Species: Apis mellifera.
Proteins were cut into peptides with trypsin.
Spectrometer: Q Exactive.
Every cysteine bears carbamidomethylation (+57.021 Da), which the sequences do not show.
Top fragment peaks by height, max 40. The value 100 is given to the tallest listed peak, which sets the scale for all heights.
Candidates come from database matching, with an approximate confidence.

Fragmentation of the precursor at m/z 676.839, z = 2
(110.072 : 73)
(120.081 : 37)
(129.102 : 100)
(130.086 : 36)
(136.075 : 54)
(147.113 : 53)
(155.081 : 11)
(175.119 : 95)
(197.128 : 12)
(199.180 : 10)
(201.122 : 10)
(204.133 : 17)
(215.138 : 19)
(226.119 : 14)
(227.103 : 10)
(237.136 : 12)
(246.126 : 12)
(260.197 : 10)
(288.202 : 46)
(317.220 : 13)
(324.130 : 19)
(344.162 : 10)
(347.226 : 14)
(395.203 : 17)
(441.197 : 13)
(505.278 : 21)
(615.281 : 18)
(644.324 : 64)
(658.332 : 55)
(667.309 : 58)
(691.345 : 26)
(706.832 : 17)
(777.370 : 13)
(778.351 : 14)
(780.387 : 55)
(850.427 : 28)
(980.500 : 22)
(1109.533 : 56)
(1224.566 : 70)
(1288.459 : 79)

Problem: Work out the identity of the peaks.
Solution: 175.119 (y1) | 1224.566 (y10) | 667.309 (y5) | 1109.533 (y9) | 780.387 (y6) | 136.075 (immonium Y) | 980.500 (y8) | 226.119 (b2-H2O) | 227.103 (b2-NH3)

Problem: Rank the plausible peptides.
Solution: KDESILEAYER [0.99]